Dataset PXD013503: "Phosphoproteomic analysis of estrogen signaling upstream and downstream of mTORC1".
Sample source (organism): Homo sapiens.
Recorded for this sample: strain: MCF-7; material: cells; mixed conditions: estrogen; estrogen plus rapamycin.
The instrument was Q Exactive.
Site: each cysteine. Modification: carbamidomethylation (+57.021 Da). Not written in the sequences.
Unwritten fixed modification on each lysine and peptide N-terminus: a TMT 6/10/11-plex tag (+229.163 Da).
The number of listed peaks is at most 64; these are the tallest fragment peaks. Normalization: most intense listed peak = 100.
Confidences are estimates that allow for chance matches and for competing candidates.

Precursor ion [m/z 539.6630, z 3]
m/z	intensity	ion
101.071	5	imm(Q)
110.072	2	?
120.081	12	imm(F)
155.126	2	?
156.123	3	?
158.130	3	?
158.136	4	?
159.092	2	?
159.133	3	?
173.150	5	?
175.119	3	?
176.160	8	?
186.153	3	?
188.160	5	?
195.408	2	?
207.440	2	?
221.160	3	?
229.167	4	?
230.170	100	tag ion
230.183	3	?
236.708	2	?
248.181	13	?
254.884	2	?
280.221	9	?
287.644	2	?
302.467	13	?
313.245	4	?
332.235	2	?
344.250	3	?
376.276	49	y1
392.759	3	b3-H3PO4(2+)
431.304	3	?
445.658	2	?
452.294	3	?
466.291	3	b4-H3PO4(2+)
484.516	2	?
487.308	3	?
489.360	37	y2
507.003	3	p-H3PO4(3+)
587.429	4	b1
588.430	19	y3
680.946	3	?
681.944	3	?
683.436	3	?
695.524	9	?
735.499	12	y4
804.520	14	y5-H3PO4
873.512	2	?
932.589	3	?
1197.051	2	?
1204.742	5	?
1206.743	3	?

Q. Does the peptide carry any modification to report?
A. Yes. Modification entry: phosphorylation on S3.

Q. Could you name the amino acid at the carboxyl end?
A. It is lysine (K).

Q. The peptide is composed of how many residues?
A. A total of 7 residues.

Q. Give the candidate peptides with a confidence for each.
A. KQS(+79.97)FVLK (secure, 99%)

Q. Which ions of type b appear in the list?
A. b1.

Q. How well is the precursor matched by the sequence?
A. Theory gives m/z 539.6630; the error is then 0.0 ppm.

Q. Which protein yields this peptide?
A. Rho GDP-dissociation inhibitor 1 (ARHGDIA, P52565), residues 99 to 105.